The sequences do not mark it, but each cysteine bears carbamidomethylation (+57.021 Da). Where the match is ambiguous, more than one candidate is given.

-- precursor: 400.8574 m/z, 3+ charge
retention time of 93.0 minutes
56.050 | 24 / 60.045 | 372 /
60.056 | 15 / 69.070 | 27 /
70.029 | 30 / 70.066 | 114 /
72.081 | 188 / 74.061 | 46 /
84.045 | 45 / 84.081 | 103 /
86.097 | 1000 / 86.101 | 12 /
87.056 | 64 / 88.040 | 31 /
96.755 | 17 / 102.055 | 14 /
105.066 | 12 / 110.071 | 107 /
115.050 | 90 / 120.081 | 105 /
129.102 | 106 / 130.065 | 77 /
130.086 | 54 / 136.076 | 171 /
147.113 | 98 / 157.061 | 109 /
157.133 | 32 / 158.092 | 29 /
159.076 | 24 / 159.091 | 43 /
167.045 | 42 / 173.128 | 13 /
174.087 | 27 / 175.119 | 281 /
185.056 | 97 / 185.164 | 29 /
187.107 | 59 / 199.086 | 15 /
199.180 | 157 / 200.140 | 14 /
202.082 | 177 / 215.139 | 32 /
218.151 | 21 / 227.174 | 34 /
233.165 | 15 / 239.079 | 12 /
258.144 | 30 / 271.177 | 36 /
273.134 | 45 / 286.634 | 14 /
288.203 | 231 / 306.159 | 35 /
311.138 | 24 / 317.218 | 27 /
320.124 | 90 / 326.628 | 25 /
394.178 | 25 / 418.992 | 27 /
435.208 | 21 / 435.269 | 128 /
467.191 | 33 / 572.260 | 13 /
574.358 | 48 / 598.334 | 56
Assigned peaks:
ion	m/z
y1 +R	175.119
y2 +M	306.159
y4 +HE	572.260
y4^2	286.634
y6^2 +TN	394.178
y1-NH3	158.092
a1	87.056
a2	273.134
imm T	74.061
imm E-H2O	84.045
imm L/I	86.097
imm E	102.055
imm H	110.071
imm W	159.091
Putative peptide: NWLTNHEMR
Probability: 0.99
Alternative assignments: none close
Modifications: none
Calculated monoisotopic mass: 1199.5506 Da
Precursor mass error: -0.2 ppm
Share of listed intensity explained: 35%
Source protein: Aminopeptidase (TRIADDRAFT_63531, B3RHX6)
Location: 973-981

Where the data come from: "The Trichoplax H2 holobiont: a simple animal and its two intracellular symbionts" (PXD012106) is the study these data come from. The biological source of the sample is Trichoplax sp. H2. Conditions of this sample: material: whole animals. The protease here was trypsin. The peptide ions were fragmented by HCD; the mass spectrometer was Q Exactive.